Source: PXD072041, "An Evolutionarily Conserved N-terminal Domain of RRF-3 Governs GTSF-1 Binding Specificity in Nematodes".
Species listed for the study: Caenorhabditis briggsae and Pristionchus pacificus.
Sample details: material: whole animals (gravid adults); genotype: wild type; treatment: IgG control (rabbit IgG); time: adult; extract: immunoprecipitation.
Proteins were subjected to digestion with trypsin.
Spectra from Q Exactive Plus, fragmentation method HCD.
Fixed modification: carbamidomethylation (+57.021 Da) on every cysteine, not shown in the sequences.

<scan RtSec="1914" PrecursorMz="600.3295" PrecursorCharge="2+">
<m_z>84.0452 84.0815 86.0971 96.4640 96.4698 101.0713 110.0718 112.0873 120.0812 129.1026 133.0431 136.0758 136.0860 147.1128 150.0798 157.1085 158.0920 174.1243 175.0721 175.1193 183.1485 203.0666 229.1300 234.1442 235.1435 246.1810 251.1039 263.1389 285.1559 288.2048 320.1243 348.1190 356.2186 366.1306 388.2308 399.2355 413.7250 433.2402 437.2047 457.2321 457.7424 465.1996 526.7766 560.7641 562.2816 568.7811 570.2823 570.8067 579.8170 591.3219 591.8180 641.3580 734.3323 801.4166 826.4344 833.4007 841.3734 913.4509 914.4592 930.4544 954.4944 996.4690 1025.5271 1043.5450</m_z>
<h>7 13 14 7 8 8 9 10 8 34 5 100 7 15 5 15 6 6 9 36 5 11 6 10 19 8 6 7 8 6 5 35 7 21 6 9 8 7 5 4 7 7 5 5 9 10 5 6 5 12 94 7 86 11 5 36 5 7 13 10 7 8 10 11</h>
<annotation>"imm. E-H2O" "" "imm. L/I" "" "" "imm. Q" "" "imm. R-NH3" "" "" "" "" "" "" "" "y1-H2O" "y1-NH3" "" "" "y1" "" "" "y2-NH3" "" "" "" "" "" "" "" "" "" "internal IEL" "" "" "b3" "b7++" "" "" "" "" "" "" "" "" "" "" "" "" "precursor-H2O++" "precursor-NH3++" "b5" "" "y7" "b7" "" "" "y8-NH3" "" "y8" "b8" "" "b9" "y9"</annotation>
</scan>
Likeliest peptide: RIELENAQAR
Probability: 0.99
Modified residues: none
Formula: C49H86N18O17
Calculated monoisotopic mass: 1198.6418 Da
Mass error: +2.2 ppm
Bond coverage: 7 of 9
Source protein: Abcf-2 (WBGene00278445, A0A2A6BW43)
Species: Pristionchus pacificus
Measured neutral mass: 1198.644 Da
Order not fixed by the main ion series: L4-E5, N6-A7